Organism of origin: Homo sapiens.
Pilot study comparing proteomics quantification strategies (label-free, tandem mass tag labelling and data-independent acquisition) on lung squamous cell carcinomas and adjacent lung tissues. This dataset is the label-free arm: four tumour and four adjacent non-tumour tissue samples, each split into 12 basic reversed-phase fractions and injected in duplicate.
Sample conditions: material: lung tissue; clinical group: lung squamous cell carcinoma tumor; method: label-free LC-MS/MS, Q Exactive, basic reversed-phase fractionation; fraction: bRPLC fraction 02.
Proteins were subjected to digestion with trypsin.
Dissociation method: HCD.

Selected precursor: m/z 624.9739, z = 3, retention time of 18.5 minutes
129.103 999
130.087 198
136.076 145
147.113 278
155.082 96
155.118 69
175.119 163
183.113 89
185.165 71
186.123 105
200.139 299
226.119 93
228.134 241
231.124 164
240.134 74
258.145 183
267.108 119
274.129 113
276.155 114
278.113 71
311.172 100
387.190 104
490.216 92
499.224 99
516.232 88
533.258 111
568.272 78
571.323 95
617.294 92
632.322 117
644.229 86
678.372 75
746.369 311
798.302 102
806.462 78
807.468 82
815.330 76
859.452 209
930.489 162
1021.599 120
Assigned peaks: y1 (147.113); y2 (276.155); y4 (533.258); y5 (632.322); y6 (746.369); y7 (859.452); y8 (930.489); b6 (815.330); y1-18 (129.103); y1-17 (130.087); y2-18 (258.145); y3-18 (387.190); y4-17 (516.232); b6-17 (798.302); b8-17^2 (499.224)
Proposed peptides:
- (+43.01)-KHEDFDKAINVQEEK 0.99
PTMs: carbamylation on the N-terminus | Theoretical neutral mass: 1871.9014 Da | Residues whose order the peaks leave open: K1-D6, Q12-E13